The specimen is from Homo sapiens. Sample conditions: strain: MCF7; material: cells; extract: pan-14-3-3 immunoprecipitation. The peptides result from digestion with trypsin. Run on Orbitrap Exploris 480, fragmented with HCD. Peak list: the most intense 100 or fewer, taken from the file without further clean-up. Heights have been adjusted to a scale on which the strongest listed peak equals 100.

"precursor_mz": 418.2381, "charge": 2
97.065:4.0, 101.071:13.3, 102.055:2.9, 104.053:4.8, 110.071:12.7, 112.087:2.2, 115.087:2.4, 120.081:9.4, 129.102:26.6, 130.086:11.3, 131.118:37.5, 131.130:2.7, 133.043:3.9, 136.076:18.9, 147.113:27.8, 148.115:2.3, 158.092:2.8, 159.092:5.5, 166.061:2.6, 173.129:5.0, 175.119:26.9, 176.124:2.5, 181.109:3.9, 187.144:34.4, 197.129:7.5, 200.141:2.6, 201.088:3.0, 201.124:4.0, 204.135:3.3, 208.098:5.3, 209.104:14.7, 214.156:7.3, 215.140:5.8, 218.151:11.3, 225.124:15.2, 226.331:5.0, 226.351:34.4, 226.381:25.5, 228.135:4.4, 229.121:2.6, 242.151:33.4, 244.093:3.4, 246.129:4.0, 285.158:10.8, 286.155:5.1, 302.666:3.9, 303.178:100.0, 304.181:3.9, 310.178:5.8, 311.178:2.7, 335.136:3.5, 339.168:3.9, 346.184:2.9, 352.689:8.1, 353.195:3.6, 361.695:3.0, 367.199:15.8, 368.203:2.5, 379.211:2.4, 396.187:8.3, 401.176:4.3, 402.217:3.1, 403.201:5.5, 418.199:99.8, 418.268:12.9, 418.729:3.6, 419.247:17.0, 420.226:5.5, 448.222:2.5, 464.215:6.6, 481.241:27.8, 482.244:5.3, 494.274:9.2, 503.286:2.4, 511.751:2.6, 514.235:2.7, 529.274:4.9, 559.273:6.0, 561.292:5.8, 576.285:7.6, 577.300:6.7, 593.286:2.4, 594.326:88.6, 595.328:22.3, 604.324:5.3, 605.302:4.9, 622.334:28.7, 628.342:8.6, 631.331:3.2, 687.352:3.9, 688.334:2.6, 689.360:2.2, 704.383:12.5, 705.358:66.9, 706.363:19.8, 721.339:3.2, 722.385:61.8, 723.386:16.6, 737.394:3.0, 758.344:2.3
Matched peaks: Q immonium (101.071), y1-H2O+ (129.102), y1-NH3+ (130.086), Y immonium (136.076), y1+ (147.113), y1+ isotope (148.115), a2+ (214.156), b2-NH3+ (225.124), b2+ (242.151), internal LNG (285.158), y2+ (310.178), y2+ isotope (311.178), internal NGY (335.136), y6++ (361.695), y3+ (367.199), y3+ isotope (368.203), internal LNGY (448.222), y4-NH3+ (464.215), y4+ (481.241), y4+ isotope (482.244), y5-NH3+ (577.300), y5+ (594.326), y5+ isotope (595.328), b6+ (689.360), y6-NH3+ (705.358), y6-NH3+ isotope (706.363), y6+ (722.385), y6+ isotope (723.386)
First choice: IQLNGYK [near certain, 99%]
Formula: C38H62N10O11 | Theoretical neutral mass: 834.4600 Da | Matched intensity: 42% | Bonds covered: 6 of 6 | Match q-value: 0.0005 | Source protein: Phosphatidate phosphatase LPIN3 (LPIN3, Q9BQK8) | Organism: Homo sapiens